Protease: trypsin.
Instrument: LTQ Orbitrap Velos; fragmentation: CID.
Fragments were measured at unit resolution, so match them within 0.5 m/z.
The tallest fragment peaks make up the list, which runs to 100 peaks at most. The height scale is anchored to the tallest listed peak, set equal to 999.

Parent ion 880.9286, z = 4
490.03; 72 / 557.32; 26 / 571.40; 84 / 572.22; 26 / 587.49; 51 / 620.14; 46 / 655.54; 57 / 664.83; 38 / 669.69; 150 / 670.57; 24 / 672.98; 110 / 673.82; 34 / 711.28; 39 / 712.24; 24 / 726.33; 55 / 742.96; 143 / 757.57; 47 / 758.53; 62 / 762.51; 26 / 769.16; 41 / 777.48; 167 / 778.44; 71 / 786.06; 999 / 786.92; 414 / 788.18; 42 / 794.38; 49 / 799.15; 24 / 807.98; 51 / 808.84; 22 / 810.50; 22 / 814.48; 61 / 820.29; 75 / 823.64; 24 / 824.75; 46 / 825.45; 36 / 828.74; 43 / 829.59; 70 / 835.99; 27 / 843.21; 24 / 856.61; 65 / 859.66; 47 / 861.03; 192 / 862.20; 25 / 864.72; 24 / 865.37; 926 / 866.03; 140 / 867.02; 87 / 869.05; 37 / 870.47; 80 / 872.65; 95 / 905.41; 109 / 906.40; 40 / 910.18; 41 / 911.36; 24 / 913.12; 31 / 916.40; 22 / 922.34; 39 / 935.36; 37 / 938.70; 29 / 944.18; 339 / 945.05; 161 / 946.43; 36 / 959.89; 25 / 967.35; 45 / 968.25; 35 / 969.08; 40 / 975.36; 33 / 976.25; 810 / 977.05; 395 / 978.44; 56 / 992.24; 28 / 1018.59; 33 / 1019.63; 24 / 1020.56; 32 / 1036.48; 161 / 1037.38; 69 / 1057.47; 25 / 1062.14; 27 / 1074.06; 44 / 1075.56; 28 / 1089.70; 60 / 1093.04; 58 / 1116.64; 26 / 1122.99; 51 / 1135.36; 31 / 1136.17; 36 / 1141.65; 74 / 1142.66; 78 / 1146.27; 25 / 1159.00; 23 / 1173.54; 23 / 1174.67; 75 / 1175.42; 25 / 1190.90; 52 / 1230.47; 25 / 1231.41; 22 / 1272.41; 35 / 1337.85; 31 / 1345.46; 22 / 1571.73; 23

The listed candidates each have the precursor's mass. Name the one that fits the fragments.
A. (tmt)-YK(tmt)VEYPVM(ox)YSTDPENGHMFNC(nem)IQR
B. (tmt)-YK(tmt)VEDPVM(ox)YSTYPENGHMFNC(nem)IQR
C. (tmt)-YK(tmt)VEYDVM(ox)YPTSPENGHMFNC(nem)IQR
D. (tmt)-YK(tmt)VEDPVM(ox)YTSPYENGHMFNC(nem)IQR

A
The b and y ion matches total 29 for A, 22 for B, 24 for C and 21 for D.

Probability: 99%
Fragment annotation: {"b5(2+)": 571.40, "b7(2+)": 669.69, "y10(2+)": 672.98, "b8(2+)": 742.96, "y12(2+)": 786.06, "y6": 905.41, "y6+i": 906.40, "b12(2+)": 976.25, "y7": 1036.48, "y7+i": 1037.38, "b5": 1141.65, "y8": 1173.54, "y9": 1230.47, "y9+i": 1231.41, "b7": 1337.85}